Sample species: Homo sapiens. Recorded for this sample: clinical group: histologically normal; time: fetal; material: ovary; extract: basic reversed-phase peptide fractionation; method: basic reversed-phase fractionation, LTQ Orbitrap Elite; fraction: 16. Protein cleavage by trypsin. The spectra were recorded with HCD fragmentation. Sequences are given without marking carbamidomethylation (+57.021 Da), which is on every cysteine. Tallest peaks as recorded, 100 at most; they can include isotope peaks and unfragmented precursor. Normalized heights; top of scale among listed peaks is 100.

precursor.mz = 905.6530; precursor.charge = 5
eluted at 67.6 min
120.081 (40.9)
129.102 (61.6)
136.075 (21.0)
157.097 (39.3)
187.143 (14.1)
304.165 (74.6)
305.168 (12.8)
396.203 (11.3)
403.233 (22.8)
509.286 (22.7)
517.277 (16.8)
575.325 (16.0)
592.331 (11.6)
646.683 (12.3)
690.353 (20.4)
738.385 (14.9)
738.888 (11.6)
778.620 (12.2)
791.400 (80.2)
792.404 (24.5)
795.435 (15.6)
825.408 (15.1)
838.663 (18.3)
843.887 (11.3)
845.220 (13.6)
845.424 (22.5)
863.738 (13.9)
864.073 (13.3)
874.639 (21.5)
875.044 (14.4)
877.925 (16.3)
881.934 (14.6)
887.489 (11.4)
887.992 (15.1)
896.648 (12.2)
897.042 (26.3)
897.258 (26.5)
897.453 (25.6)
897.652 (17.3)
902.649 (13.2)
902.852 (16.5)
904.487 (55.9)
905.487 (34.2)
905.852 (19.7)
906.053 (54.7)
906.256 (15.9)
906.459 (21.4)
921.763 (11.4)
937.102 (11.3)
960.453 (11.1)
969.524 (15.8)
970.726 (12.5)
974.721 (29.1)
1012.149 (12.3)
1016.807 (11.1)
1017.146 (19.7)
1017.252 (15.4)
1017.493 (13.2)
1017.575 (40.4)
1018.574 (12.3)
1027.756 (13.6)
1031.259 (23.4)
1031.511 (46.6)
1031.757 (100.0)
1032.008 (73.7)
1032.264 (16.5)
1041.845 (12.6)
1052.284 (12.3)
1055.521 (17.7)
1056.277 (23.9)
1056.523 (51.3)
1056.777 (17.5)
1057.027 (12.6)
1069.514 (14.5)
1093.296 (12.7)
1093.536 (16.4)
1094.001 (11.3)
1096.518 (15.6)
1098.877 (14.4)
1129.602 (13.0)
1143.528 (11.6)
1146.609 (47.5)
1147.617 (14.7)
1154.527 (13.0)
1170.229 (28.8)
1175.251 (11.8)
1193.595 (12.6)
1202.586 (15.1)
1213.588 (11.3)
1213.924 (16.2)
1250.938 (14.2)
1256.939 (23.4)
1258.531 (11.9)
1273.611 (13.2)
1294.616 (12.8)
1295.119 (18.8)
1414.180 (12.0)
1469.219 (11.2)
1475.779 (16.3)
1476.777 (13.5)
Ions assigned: 791.400 -> y7; 304.165 -> b2; 129.102 -> a1; 1146.609 -> y10; 120.081 -> F immonium; 1017.575 -> y9; 157.097 -> b1; 792.404 -> y7 M+1; 403.233 -> b3; 509.286 -> y9++; 136.075 -> Y immonium; 690.353 -> y6; 1295.119 -> b21++ M+1; 517.277 -> b5; 1475.779 -> y13; 575.325 -> y5; 738.385 -> y13++; 1147.617 -> y10 M+1; 1476.777 -> y13 M+1; 1294.616 -> b21++; 305.168 -> b2 M+1; 1018.574 -> y9 M+1; 738.888 -> y13++ M+1; 887.489 -> b8; 396.203 -> y7++
Best match: [Carbamyl]-LFVGGIKEDTEEHHLRDYFEEYGKIDTIEIITDRQSGK (prob. 0.90)
Modified residues: carbamylation on the N-terminus; Calculated mass: 4523.2245 Da; Mass error: +0.9 ppm; Bonds covered: 12 of 37; Measured neutral mass: 4523.229 Da; Residues the ladder does not order: I6-E8, D9-E21, Y22-I25, D26-I28, R34-K38